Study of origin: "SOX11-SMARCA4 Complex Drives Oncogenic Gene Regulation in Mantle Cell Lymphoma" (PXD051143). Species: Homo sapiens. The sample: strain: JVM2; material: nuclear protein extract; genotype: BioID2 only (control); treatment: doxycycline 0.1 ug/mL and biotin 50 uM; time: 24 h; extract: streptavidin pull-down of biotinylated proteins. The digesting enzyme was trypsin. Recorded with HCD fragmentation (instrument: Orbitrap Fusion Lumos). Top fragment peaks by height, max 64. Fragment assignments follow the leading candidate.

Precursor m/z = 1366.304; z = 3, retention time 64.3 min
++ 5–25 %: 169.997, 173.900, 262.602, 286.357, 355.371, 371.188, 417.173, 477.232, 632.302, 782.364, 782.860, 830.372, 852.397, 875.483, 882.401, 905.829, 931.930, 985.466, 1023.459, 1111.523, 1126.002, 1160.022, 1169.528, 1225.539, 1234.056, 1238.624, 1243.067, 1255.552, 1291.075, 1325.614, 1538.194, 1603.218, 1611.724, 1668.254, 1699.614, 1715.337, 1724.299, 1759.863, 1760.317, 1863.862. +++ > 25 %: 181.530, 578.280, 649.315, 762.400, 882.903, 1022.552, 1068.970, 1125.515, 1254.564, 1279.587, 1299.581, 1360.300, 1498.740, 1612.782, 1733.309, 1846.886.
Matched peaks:
| m/z | ion |
|---|---|
| 1498.740 | y14 |
| 1299.581 | b24++ |
| 762.400 | y8 |
| 1360.300 | precursor-NH3+++ |
| 1846.886 | y17 |
| 1254.564 | b12 |
| 1612.782 | y15 |
| 649.315 | y7 |
| 578.280 | y6 |
| 882.903 | b17++ isotope |
| 1125.515 | b21++ |
| 1068.970 | b20++ |
| 1022.552 | y10 |
| 1291.075 | b24-NH3++ |
| 1238.624 | y12 |
| 477.232 | y5 |
| 1160.022 | b22-H2O++ |
| 931.930 | b18++ |
| 417.173 | b4 |
| 875.483 | y9 |
| 1325.614 | b13 |
| 1724.299 | b31++ |
| 1759.863 | y16 |
| 882.401 | b17++ |
| 1023.459 | b10-NH3 |
| 1234.056 | b23-NH3++ |
| 632.302 | b6 |
| 782.860 | b15++ isotope |
| 782.364 | b15++ |
Sequence: SNNTSKPSHSVDAHTAEVNC(cam)LSFNPYSEFILATGSADK picked at isotope +1 - favoured; alternatively SNNTSKPSHSVDAHTAEVN(deam)C(cam)LSFNPYSEFILATGSADK - outside chance
Measured neutral mass: 4095.890 Da (M+1 peak)